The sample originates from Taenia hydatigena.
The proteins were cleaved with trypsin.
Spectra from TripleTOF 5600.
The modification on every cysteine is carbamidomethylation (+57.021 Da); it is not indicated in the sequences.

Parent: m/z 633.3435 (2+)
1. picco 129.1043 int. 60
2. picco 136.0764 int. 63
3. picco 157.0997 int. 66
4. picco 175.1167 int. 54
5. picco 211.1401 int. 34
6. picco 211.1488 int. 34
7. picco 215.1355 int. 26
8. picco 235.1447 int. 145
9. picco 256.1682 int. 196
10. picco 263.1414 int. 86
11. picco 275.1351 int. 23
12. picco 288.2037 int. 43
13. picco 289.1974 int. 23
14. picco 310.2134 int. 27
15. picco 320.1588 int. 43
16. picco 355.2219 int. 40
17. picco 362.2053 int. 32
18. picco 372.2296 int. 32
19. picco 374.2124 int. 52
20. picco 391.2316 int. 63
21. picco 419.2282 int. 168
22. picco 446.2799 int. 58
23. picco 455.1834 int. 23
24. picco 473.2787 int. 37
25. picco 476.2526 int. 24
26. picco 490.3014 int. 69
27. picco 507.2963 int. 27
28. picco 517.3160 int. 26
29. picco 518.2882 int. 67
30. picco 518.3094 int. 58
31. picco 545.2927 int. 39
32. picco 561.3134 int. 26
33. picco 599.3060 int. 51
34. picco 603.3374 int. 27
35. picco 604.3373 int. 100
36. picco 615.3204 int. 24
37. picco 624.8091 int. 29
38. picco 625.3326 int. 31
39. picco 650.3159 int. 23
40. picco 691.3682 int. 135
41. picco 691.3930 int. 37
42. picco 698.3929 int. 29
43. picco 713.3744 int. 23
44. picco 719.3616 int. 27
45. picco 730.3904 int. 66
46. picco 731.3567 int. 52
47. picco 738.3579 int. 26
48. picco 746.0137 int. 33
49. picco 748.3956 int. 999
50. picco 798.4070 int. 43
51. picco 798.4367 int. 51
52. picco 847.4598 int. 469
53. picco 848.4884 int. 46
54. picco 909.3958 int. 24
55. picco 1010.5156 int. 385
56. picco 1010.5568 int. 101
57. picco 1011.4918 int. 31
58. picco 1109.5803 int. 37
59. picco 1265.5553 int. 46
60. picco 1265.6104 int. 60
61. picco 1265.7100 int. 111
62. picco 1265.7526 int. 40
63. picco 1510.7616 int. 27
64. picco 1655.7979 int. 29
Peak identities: 748.3956 [y(8)], 847.4598 [y(9)], 1010.5156 [y(10)], 256.1682 [b(3)], 419.2282 [b(4)], 691.3682 [y(7)], 604.3373 [y(6)], 490.3014 [a(5)], 518.2882 [b(5)], 157.0997 [b(2)], 730.3904 [y(8)-H2O], 391.2316 [a(4)], 136.0764 [Y immonium], 129.1043 [a(2)], 446.2799 [y(4)], 175.1167 [y(1)], 731.3567 [y(8)-NH3], 288.2037 [y(2)], 320.1588 [int(YVG)], 1109.5803 [y(11)], 372.2296 [y(3)-NH3], 362.2053 [int(VVY)], 517.3160 [y(5)]
Candidates:
#1 GVVYVGSSAGTLR (prob. 0.99)
PTMs: none
Formula: C55H92N16O18
Intensity explained: 66%
From protein: Lethal giant larvae homologue 2 domain-containing protein (TcWFU_003897, A0ABR4Q3N1)
Position in protein: 1137-1149